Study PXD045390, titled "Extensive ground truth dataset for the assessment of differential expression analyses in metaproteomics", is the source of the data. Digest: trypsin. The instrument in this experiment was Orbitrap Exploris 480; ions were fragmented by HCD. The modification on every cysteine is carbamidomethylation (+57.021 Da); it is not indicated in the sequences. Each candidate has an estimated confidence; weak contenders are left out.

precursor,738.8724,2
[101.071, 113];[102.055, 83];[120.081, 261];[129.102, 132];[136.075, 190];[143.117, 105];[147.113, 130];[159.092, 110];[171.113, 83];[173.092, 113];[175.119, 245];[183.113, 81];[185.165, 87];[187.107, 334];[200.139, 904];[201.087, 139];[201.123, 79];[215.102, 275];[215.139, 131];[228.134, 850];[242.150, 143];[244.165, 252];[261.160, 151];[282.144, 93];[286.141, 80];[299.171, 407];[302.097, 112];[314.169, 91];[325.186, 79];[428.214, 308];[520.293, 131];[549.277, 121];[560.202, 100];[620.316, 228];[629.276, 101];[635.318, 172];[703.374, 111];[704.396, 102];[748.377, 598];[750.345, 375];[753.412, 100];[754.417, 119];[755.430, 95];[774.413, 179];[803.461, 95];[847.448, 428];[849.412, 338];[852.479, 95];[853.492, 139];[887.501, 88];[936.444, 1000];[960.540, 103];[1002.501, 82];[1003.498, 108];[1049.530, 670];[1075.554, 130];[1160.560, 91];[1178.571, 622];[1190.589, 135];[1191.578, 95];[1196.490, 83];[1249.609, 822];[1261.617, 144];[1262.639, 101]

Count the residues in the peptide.
13 residues.

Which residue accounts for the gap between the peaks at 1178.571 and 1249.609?
Peak-to-peak difference 71.038; matches alanine (A), residue mass 71.037.

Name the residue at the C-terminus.
R (arginine).

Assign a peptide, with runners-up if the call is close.
NLAELSVDDIMTR
Est. probability: 99%

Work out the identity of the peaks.
175.119 = y_1, 520.293 = y_4, 635.318 = y_5, 750.345 = y_6, 849.412 = y_7, 936.444 = y_8, 1049.530 = y_9, 1178.571 = y_10, 1249.609 = y_11, 228.134 = b_2, 299.171 = b_3, 428.214 = b_4, 1160.560 = y_10-H2O, 282.144 = b_3-NH3, 200.139 = a_2, 173.092 = internal AE-CO, 183.113 = internal LS-H2O, 187.107 = internal SV, 201.087 = internal AE, 201.123 = internal LS, 215.102 = internal VD, 314.169 = internal LAE, 102.055 = immonium E

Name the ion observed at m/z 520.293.
m/z 520.293 is identified as y_4, representing the last 4 residues (IMTR), charge 1+.

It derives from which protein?
Arabinose 5-phosphate isomerase (kdsD, Q1MBW5, Rhizobium johnstonii), residues 269 to 281 (other genes whose proteins hold it: 1).